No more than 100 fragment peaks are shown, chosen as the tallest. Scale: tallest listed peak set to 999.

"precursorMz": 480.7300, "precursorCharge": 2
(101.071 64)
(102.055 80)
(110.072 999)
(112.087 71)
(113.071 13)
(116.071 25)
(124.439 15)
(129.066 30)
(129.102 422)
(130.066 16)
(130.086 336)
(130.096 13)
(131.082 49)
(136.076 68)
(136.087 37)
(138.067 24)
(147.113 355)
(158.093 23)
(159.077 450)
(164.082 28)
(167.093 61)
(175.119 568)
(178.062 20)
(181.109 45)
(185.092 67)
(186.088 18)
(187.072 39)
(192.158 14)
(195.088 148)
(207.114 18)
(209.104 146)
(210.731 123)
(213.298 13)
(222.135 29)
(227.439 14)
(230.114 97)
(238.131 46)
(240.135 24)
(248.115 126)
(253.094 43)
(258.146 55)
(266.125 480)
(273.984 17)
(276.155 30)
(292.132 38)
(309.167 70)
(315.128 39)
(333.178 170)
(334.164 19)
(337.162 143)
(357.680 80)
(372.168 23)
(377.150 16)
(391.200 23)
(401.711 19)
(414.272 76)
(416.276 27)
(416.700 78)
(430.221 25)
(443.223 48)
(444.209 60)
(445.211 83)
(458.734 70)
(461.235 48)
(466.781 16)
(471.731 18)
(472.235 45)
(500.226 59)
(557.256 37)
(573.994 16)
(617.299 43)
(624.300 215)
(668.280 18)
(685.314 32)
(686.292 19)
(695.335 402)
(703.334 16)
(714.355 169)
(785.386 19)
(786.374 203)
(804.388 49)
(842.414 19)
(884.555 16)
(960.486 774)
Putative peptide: AGHAYQGEK
Probability correct: 99%
Runners-up: none
Molecular formula: C41H61N13O14
Error: -0.7 ppm
Share of listed intensity explained: 64%
Cleavages seen: 8 of 8
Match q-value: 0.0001
Protein's organism: Bacillus subtilis
Neutral mass: 959.445 Da
Order taken from the database: none
Assigned peaks: 110.07 [imm H], 266.13 [b3], 159.08 [internal-GE-CO], 129.10 [y1-H2O], 695.34 [y6], 147.11 [y1], 130.09 [y1-NH3], 624.30 [y5], 333.18 [y3], 195.09 [internal-GH], 209.10 [internal-HA], 337.16 [b4], 248.12 [b3-H2O], 445.21 [y8 2+], 102.06 [imm E], 416.70 [y7 2+], 309.17 [a4], 136.08 [imm Y], 101.07 [a2], 167.09 [internal-GH-CO], 444.21 [y4-NH3], 500.23 [b5], 258.15 [y2-H2O], 461.24 [y4], 443.22 [y4-H2O], 238.13 [a3], 181.11 [internal-HA-CO], 187.07 [internal-GE], 315.13 [internal-QGE], 292.13 [internal-YQ], 276.16 [y2], 129.07 [b2], 372.17 [internal-HAY], 158.09 [internal-QG-CO], 186.09 [internal-QG], 471.73 [precursor-H2O 2+], 668.28 [b7-NH3]

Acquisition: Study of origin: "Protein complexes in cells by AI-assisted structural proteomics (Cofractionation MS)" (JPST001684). The sample was prepared from Bacillus subtilis subsp. subtilis str. 168. The sample: strain: 168. The protein sample was treated with trypsin for digestion. The peptides were measured on Q Exactive.